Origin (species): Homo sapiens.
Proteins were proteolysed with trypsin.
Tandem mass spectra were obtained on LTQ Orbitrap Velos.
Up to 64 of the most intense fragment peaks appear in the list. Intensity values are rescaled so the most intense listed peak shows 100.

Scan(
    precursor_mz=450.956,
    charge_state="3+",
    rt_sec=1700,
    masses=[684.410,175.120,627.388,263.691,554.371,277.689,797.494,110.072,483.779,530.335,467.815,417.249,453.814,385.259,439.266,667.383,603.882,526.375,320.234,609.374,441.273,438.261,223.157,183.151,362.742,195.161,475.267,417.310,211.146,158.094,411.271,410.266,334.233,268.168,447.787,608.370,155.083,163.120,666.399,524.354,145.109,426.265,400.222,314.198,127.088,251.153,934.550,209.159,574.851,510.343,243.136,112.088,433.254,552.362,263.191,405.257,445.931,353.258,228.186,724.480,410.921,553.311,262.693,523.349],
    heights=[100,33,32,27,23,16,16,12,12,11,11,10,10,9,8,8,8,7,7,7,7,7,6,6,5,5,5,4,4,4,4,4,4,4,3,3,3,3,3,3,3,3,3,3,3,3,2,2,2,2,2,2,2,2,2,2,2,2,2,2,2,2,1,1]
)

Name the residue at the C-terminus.
Arginine, symbol R.

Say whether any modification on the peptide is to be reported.
Yes. Modification entry: an iTRAQ 4-plex tag on the N-terminus and an iTRAQ 4-plex tag on K1.

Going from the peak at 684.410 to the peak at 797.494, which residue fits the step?
Peak-to-peak difference 113.084; matches leucine or isoleucine (L/I), residue mass 113.084.

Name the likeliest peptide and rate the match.
(itraq4)-K(itraq4)HIGPLLER
Estimated probability: 99%

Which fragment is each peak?
110.072 immonium H; 112.088 immonium R-NH3; 127.088 int GP-CO; 145.109 intact tag; 155.083 int GP; 158.094 y1-NH3; 175.120 y1; 183.151 int PL-CO; 209.159 b1 2+; 211.146 int PL; 223.157 int HI-CO; 243.136 int LE; 251.153 int HI; 268.168 int IGP; 277.689 b2 2+; 314.198 y5 2+; 334.233 b3 2+; 362.742 b4 2+; 400.222 y3-NH3; 411.271 b5 2+; 417.249 y3; 417.310 b1; 467.815 b6 2+; 524.354 b7 2+; 526.375 a2; 530.335 y4; 554.371 b2; 609.374 y5-H2O; 627.388 y5; 666.399 y6-H2O; 667.383 y6-NH3; 684.410 y6; 724.480 b4; 797.494 y7; 934.550 y8

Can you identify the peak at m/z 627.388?
The peak at m/z 627.388 belongs to y5, i.e. the last 5 residues (PLLER), charge 1+.

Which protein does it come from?
Dynein axonemal assembly factor 5 (DNAAF5, Q86Y56), residues 561 to 569.

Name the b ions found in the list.
b1, b2, b3, b4, b5, b6 and b7.

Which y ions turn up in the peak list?
y1, y3, y4, y5, y6, y7 and y8.